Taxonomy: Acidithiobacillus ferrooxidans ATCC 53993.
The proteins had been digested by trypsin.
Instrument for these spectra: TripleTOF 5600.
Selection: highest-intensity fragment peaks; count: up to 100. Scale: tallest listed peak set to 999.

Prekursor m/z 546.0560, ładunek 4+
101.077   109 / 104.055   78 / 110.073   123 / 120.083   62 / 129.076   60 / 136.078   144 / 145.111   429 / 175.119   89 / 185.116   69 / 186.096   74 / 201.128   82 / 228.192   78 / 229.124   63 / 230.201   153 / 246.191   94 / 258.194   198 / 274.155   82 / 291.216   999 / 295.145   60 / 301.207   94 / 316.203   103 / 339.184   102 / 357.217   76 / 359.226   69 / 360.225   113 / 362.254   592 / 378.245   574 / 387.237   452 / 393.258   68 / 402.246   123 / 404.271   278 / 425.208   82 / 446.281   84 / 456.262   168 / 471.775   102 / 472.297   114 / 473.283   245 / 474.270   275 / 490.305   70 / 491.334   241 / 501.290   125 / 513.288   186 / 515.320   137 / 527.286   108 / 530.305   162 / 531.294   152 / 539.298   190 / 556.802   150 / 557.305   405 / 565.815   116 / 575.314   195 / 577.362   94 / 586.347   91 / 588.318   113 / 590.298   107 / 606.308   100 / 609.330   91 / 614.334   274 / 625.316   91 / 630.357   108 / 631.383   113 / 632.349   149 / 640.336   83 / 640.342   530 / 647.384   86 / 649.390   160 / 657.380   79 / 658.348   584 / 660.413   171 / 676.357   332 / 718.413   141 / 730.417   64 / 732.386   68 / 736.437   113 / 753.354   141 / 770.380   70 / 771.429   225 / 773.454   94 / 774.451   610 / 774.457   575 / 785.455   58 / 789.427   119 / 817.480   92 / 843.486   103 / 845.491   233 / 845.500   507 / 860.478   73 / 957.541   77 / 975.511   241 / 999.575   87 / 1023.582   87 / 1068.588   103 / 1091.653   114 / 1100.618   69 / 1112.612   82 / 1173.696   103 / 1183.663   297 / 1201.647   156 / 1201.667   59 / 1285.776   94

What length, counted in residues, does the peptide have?
17 residues.

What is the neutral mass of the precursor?
The calculation (m/z − 1.00728) × 4 returns 2180.195 Da.

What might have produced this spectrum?
(itraq4)-EK(itraq4)LDAPTSAMISGTLSK(itraq4) (confidence 0.99)

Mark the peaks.
y1 291.216, b10-17^2 658.348, b4 774.457, y2 378.245, b5 845.500, tag ion 145.111, b8-17^2 557.305, b9-18 1183.663, y3 491.334, b7-18^2 513.288, y5 649.390, b8-18^2 556.802, y6-18 718.413, b8^2 565.815, y5-18 631.383, y6 736.437, y5-18^2 316.203, b6^2 471.775, b1 274.155, b8-18 1112.612, Imm-M 104.055, b9 1201.667

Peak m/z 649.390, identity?
The identity of the m/z 649.390 peak is y5: the last 5 residues (GTLSK), charge 1+.

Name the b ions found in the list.
b1, b4, b5, b6, b8 and b9.